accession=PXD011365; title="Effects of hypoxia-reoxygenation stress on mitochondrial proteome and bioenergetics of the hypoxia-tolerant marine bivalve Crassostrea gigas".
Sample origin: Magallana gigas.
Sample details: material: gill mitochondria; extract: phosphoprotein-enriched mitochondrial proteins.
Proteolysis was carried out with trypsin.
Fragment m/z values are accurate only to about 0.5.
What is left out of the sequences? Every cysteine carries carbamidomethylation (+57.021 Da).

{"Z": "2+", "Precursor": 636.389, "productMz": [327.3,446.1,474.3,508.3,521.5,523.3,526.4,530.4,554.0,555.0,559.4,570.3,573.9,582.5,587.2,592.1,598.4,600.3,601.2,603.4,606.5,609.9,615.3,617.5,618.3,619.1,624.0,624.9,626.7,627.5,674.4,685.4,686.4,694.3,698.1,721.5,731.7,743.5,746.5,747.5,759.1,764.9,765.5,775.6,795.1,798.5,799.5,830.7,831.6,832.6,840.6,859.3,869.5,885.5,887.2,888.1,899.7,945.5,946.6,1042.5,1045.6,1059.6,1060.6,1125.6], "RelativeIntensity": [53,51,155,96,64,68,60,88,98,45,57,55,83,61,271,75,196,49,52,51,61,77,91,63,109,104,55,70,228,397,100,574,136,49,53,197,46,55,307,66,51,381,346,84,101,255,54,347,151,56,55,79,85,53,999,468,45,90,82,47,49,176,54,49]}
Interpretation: VINFLSPLQIK
P(correct): 0.99
Calculated monoisotopic mass: 1270.7649 Da | Bonds covered: 6 of 10 | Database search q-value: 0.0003 | Neutral mass: 1270.763 Da
Peaks accounted for:
b3 327.3
b4 474.3
y9^2 530.4
b5-17 570.3
b5 or y10^2 587.2
y5 598.4
precursor-18^2 627.5
b6 674.4
y6 685.4
y6 iso1 686.4
y7 798.5
y7 iso1 799.5
y8 945.5
y9-17 1042.5
y9 1059.6
y9 iso1 1060.6
b10 1125.6